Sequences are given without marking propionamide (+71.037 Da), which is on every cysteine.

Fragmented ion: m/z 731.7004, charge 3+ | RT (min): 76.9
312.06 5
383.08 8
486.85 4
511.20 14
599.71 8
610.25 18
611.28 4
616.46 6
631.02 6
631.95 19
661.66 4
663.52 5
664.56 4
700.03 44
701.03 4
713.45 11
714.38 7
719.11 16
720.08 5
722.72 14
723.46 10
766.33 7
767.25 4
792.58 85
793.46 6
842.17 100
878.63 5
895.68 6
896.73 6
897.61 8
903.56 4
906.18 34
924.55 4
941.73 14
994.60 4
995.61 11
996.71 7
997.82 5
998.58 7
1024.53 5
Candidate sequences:
  [Gln->pyro-Glu]-QAEAQVFDYWKDINILEK 90%
Formula: C102H149N23O31 | Error: +0.2 ppm | Bond coverage: 8 of 17 | From protein: Isoleucine--tRNA ligase (ileS, Q182V2) | Protein's organism: Clostridioides difficile
Peak identities:
312.06 b3
383.08 b4
486.85 y8 2+
511.20 b5
610.25 b6
616.46 y5
661.66 y10 2+
719.11 y11 2+
792.58 y12 2+
842.17 y13 2+
906.18 y14 2+
941.73 y15 2+

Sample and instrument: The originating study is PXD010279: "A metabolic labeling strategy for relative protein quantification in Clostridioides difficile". organism=Clostridioides difficile 630. Recorded for this sample: strain: 630Δerm; material: cells; extract: cytosolic protein fraction; medium: brain heart infusion (BHI) complex medium; time: late exponential phase; internal standard: 15N-labelled cells grown on 15N-CDCM. Peptides were generated by digestion with trypsin. Acquisition details: instrument LTQ Orbitrap Velos, fragmentation CID. Fragments were measured at unit resolution, so match them within 0.5 m/z.